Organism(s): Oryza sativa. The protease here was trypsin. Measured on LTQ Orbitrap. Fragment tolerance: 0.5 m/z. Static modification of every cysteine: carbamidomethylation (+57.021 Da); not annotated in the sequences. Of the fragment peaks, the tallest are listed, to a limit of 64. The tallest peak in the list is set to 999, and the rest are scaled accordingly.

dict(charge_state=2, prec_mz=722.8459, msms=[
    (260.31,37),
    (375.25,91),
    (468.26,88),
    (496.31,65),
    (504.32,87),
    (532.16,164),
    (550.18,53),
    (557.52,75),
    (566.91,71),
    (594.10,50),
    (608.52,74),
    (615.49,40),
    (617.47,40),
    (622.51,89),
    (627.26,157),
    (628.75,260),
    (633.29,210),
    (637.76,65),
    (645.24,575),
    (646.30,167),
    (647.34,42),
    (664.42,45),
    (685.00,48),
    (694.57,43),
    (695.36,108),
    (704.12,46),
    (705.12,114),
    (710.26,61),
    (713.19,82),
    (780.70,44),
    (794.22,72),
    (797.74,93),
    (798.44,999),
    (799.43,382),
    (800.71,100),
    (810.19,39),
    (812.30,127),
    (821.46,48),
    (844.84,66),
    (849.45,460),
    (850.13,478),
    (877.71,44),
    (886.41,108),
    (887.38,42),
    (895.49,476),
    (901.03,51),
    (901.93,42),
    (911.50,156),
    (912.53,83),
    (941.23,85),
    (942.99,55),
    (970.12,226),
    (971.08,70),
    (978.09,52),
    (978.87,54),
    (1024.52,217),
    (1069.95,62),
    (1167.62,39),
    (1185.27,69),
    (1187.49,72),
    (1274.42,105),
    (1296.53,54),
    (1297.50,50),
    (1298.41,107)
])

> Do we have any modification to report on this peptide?
None.

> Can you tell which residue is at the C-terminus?
K, that is, lysine.

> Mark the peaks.
260.31 is y2, 375.25 is y3, 504.32 is y4, 633.29 is y5, 895.49 is y7, 1024.52 is y8, 1187.49 is y9, 1274.42 is y10, 637.76 is y10++, 550.18 is b5, 713.19 is b6, 812.30 is b7, 941.23 is b8, 1298.41 is b11, 628.75 is y10-H2O++, 532.16 is b5-H2O, 695.36 is b6-H2O, 794.22 is b7-H2O, 1167.62 is b10-H2O

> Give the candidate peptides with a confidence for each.
GLSYEYVEEDLK (confidence 99%)